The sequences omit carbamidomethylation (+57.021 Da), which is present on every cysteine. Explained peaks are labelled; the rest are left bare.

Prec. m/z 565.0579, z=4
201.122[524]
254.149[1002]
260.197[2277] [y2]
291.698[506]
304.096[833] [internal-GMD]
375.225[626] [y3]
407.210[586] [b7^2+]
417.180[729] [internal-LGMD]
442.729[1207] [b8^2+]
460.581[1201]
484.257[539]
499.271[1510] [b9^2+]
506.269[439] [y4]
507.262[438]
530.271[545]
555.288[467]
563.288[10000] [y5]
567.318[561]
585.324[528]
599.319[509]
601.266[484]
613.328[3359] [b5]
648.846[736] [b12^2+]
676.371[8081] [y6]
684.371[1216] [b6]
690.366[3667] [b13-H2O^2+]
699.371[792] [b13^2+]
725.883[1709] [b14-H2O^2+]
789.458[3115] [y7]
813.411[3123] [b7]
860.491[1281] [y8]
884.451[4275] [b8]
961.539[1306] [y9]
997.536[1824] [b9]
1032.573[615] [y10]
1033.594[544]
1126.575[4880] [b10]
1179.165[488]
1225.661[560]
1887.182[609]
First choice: LVRDEAEALEVATAILGMDIK - confident
Mods: none
Elemental formula: C98H169N25O33S
Error: -0.5 ppm
Explained intensity: 86%
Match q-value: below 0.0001
Source protein: Succinate--CoA ligase [ADP-forming] subunit beta (sucC, A0A0D8FTE7)
Residues: 61-81
Precursor neutral mass: 2256.202 Da
Order taken from the database: L1-E5, I20-K21

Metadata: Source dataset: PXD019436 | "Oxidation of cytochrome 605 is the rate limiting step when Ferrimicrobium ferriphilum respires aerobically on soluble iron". This one is from Ferrimicrobium acidiphilum DSM 19497. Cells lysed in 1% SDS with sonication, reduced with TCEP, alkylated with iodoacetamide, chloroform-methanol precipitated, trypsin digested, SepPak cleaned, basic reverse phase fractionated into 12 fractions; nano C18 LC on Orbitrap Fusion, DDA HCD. Experimental condition: strain: DSM 19497; material: cells. Proteolytic enzyme: trypsin. MS/MS on Orbitrap Fusion, fragmentation by HCD.